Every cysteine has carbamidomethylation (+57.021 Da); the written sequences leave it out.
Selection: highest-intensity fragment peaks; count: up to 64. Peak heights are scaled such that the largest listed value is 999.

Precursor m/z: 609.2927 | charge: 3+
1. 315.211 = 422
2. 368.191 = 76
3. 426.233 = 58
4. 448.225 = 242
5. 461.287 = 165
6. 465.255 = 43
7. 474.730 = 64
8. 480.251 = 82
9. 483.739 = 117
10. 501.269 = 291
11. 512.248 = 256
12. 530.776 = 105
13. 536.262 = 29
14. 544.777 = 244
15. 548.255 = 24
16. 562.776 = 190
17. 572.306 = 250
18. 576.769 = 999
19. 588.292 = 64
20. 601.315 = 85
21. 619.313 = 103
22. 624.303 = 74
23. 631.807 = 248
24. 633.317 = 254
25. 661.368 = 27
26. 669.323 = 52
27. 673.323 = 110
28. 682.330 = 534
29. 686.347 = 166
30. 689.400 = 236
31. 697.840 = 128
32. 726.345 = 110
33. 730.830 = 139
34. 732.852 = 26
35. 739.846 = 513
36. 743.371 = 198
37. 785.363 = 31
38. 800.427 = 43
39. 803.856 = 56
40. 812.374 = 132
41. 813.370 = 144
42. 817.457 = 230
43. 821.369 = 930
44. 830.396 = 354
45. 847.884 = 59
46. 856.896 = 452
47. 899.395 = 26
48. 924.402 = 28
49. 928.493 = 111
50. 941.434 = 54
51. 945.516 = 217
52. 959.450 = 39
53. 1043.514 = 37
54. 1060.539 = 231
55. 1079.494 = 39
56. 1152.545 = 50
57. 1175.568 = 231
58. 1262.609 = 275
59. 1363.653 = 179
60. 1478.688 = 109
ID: LAYDTSDDQQDITRGK - secure
PTMs: none | Molecular formula: C75H120N22O31 | Calculated mass: 1824.8490 Da | Precursor error: +4.0 ppm | Matched intensity: 50% | Measured neutral mass: 1824.856 Da | Peptide ends: one end was not made by the enzyme | Order not shown by the fragments: D11-I12, T13-K16
Peak assignments:
1. 315.211 = 422 = ?
2. 368.191 = 76 = ?
3. 426.233 = 58 = ?
4. 448.225 = 242 = ?
5. 461.287 = 165 = y4
6. 465.255 = 43 = ?
7. 474.730 = 64 = ?
8. 480.251 = 82 = ?
9. 483.739 = 117 = ?
10. 501.269 = 291 = ?
11. 512.248 = 256 = ?
12. 530.776 = 105 = y9++
13. 536.262 = 29 = ?
14. 544.777 = 244 = ?
15. 548.255 = 24 = ?
16. 562.776 = 190 = ?
17. 572.306 = 250 = ?
18. 576.769 = 999 = ?
19. 588.292 = 64 = y10++
20. 601.315 = 85 = ?
21. 619.313 = 103 = ?
22. 624.303 = 74 = ?
23. 631.807 = 248 = y11++
24. 633.317 = 254 = ?
25. 661.368 = 27 = ?
26. 669.323 = 52 = ?
27. 673.323 = 110 = y12-H2O++
28. 682.330 = 534 = y12++
29. 686.347 = 166 = ?
30. 689.400 = 236 = y6
31. 697.840 = 128 = ?
32. 726.345 = 110 = ?
33. 730.830 = 139 = y13-H2O++
34. 732.852 = 26 = ?
35. 739.846 = 513 = y13++
36. 743.371 = 198 = ?
37. 785.363 = 31 = ?
38. 800.427 = 43 = y7-NH3
39. 803.856 = 56 = ?
40. 812.374 = 132 = y14-H2O++
41. 813.370 = 144 = ?
42. 817.457 = 230 = y7
43. 821.369 = 930 = y14++
44. 830.396 = 354 = ?
45. 847.884 = 59 = y15-H2O++
46. 856.896 = 452 = y15++
47. 899.395 = 26 = ?
48. 924.402 = 28 = ?
49. 928.493 = 111 = y8-NH3
50. 941.434 = 54 = ?
51. 945.516 = 217 = y8
52. 959.450 = 39 = ?
53. 1043.514 = 37 = y9-NH3
54. 1060.539 = 231 = y9
55. 1079.494 = 39 = ?
56. 1152.545 = 50 = ?
57. 1175.568 = 231 = y10
58. 1262.609 = 275 = y11
59. 1363.653 = 179 = y12
60. 1478.688 = 109 = y13

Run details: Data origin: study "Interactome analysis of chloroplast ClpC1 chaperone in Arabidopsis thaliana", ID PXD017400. The sample comes from Arabidopsis thaliana. Sample conditions: material: rosette leaf, StrepTactin affinity eluate. Proteins were cut into peptides with trypsin. Instrument = Q Exactive.